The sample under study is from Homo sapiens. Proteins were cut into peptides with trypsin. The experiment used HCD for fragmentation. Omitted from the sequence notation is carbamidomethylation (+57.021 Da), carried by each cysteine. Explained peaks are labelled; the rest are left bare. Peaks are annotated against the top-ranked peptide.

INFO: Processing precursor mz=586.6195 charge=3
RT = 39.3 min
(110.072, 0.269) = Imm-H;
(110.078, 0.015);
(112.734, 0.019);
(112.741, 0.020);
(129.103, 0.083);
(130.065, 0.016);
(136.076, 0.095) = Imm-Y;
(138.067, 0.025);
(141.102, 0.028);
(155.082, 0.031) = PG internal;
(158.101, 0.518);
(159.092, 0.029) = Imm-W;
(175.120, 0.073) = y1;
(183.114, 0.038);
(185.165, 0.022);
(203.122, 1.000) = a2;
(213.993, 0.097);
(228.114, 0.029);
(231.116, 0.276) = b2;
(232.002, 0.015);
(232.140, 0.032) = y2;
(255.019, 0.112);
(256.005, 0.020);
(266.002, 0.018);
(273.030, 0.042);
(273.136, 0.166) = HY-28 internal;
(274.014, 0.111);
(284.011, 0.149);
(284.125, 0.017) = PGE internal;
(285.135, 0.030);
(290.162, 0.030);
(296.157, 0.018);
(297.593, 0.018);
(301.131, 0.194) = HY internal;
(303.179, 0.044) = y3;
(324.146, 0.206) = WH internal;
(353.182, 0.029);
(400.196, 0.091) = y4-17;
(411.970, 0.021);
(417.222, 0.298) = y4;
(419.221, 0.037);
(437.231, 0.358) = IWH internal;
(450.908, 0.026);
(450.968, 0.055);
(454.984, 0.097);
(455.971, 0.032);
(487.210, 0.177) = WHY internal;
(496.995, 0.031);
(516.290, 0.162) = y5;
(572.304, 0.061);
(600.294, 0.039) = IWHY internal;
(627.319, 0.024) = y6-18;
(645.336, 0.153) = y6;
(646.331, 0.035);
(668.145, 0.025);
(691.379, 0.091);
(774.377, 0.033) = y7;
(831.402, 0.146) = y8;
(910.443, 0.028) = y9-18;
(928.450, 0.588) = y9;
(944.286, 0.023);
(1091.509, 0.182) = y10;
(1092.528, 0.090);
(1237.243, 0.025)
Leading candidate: MVIWHYPGEEVNAGR
Estimated probability: 0.99
Monoisotopic mass: 1756.8355 Da
Precursor mass error: +0.7 ppm
Backbone bonds with an ion: 11 of 14
From protein: Choline/ethanolamine transporter FLVCR2 (FLVCR2, Q9UPI3)